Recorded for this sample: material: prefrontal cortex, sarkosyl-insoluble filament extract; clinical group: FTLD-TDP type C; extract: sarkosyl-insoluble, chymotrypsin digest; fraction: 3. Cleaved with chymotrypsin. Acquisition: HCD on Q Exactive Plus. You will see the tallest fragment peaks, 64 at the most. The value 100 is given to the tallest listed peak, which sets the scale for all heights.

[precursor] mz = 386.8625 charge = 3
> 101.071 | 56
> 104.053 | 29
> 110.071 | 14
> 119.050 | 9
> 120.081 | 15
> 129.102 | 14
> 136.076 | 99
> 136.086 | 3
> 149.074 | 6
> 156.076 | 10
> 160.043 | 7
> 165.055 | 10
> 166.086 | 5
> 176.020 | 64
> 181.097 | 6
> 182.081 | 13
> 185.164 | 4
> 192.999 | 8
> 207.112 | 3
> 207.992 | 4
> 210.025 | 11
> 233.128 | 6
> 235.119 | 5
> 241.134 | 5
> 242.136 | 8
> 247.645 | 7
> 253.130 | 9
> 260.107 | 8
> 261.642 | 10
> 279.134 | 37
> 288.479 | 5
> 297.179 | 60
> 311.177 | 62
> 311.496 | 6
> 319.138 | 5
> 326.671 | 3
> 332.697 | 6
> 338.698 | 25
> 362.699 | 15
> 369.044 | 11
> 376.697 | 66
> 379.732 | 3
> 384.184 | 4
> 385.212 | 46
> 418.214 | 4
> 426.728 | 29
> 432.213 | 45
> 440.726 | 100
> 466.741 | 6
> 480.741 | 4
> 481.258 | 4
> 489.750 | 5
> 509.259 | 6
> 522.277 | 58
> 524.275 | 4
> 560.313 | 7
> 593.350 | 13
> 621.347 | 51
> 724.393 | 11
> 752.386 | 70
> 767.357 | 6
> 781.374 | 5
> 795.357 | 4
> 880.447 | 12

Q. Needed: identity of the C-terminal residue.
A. The residue is tyrosine (Y).

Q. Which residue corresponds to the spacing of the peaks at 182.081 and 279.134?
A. Subtraction gives 97.053, which matches the residue mass of proline (P) (97.053).

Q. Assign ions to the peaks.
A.
ion	m/z
y1 +Y	182.081
y2 +P	279.134
b4	522.277
b4²⁺	261.642
b5 +V	621.347
b5²⁺	311.177
b6 +M	752.386
b6²⁺	376.697
b7 +Q	880.447
b7²⁺	440.726
b4-NH3²⁺	253.130
b7-NH3²⁺	432.213
b8-NH3²⁺	480.741
a5	593.350
a6	724.393
MQ internal	260.107
RHVM internal	524.275
immonium Q	101.071
immonium M	104.053
immonium H	110.071
immonium Y	136.076

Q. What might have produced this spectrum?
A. IDRHVMQPY (almost certain, 99%)

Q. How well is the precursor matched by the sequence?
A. Theoretical m/z 386.8623; mass error +0.4 ppm.

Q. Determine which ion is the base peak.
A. m/z 440.726 is due to b7²⁺, that is, the first 7 residues (IDRHVMQ), charge 2+.

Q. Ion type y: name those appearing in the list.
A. y1 and y2.